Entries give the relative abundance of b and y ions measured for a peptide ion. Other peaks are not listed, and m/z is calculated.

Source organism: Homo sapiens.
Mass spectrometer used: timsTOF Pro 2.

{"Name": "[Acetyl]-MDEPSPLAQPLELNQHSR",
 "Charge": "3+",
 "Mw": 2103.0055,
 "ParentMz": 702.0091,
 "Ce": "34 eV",
 "data": [[262.151,145,"y2"],[289.085,324,"b2"],[377.701,93,"y6++"],[399.210,73,"y3"],[418.128,354,"b3"],[442.223,102,"y7++"],[498.765,83,"y8++"],[515.181,81,"b4"],[527.268,127,"y4"],[547.291,394,"y9++"],[611.320,106,"y10++"],[641.311,164,"y5"],[646.839,201,"y11++"],[699.265,52,"b6"],[703.381,187,"y12++"],[751.907,904,"y13++"],[754.395,135,"y6"],[795.423,367,"y14++"],[843.950,999,"y15++"],[883.387,24,"b8"],[883.438,114,"y7"],[908.471,72,"y16++"],[965.984,123,"y17++"],[996.522,38,"y8"],[1011.445,34,"b9"],[1093.575,323,"y9"],[1221.582,53,"b11"],[1221.633,221,"y10"],[1292.671,80,"y11"],[1405.755,36,"y12"],[1502.807,53,"y13"]]}

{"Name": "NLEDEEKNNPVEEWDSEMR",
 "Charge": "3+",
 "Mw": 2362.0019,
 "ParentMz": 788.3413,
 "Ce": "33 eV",
 "data": [[228.134,650,"b2"],[357.177,832,"b3"],[435.202,320,"y3"],[472.204,593,"b4"],[522.234,483,"y4"],[543.739,755,"b9++"],[592.265,903,"b10++"],[601.246,602,"b5"],[637.261,607,"y5"],[639.277,659,"y10++"],[641.799,875,"b11++"],[706.320,951,"b12++"],[730.289,435,"b6"],[770.842,999,"b13++"],[823.340,674,"y6"],[858.384,435,"b7"],[863.881,569,"b14++"],[881.889,411,"y14++"],[946.410,688,"y15++"],[952.383,239,"y7"],[1003.923,425,"y16++"],[1068.445,645,"y17++"],[1081.426,922,"y8"],[1086.470,535,"b9"],[1277.547,306,"y10"]]}

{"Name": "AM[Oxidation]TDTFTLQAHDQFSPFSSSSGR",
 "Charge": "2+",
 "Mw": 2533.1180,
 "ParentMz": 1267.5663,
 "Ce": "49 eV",
 "data": [[435.154,742,"b4"],[493.237,999,"y5"],[580.269,963,"y6"],[784.318,714,"b7"],[824.390,435,"y8"],[911.422,763,"y9"],[1637.730,557,"y15"]]}

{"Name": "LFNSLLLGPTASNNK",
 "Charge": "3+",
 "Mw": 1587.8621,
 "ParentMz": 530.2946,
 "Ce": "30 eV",
 "data": [[366.188,999,"y7++"],[375.203,973,"b3"],[394.698,887,"y8++"],[462.231,510,"y4"],[462.235,648,"b4"],[533.268,797,"y5"],[575.319,399,"b5"],[634.315,569,"y6"],[688.403,553,"b6"],[731.368,872,"y7"],[738.396,584,"y14++"],[788.390,489,"y8"],[901.474,494,"y9"],[1014.558,229,"y10"]]}

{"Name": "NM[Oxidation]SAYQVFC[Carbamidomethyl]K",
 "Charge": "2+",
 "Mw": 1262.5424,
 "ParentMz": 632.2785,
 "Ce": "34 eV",
 "data": [[262.086,999,"b2"],[454.212,558,"y3"],[681.339,372,"y5"],[711.277,661,"b6"],[810.345,543,"b7"],[844.402,436,"y6"]]}

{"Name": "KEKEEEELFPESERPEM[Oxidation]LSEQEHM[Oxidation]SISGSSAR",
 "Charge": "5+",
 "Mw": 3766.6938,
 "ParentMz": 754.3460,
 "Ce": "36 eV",
 "data": [[451.709,517,"b7++"],[477.242,446,"y5"],[508.251,547,"b8++"],[515.282,384,"b4"],[564.274,86,"y6"],[581.785,999,"b9++"],[677.358,639,"y7"],[764.390,201,"y8"],[773.368,157,"b6"],[902.410,316,"b7"],[911.425,263,"y9"],[1015.494,213,"b8"],[1082.491,346,"y19++"],[1162.563,136,"b9"],[1177.527,204,"y11"]]}

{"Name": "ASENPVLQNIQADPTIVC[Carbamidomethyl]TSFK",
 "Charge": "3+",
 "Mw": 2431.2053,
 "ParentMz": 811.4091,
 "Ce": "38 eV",
 "data": [[482.261,862,"y4"],[526.776,560,"y9++"],[598.283,453,"b6"],[711.367,599,"b7"],[797.401,575,"y14++"],[861.430,999,"y15++"],[955.492,599,"y8"],[1052.545,400,"y9"],[1167.571,63,"y10"]]}